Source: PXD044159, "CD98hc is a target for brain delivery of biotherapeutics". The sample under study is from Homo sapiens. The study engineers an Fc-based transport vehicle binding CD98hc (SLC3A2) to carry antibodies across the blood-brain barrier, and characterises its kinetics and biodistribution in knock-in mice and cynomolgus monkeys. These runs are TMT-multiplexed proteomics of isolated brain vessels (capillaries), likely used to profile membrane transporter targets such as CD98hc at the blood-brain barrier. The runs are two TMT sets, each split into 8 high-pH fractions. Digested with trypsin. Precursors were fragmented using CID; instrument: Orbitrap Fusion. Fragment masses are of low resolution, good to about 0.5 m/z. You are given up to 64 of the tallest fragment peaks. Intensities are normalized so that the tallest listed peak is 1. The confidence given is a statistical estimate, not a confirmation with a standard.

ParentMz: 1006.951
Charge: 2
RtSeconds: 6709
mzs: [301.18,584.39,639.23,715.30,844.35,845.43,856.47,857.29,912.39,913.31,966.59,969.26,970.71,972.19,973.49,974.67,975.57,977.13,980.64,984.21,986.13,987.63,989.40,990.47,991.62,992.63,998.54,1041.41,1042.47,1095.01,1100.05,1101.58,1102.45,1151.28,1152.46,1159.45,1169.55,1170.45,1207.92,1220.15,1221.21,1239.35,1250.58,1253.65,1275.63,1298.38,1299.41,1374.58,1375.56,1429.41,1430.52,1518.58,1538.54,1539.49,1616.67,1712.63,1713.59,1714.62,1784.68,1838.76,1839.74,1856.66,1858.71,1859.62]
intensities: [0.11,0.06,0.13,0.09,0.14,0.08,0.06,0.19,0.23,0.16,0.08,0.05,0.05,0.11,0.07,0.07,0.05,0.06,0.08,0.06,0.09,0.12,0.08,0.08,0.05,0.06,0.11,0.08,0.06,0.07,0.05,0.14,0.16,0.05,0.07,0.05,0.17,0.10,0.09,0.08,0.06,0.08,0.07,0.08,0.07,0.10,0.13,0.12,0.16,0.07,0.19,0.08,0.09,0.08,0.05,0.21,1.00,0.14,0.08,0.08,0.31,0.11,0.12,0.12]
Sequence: (tmt)-APWMEQEGSEYWDR
Est. probability: 0.99
Competing matches: nothing close
PTMs: a TMT 6/10/11-plex tag on the N-terminus; Elemental formula: C87[13C]4H126N21[15N]O28S; Bonds covered: 8 of 13; From protein: HLA class I histocompatibility antigen, alpha chain E (HLA-E, P13747); Residues the ladder does not order: P2-W3, G8-E10, Y11-D13
Explained peaks: b1 301.18, b3 584.39, y4 639.23, b4 715.30, b5 844.35, b5 M+1 845.43, y13 2+ 857.29, y7 912.39, y7 M+1 913.31, y8 1041.41, y8 M+1 1042.47, b7 1101.58, y9-H2O 1151.28, y9-NH3 1152.46, y9 1169.55, y9 M+1 1170.45, y10 1298.38, b10 1374.58, y11 1429.41, y13 1712.63, b13 1838.76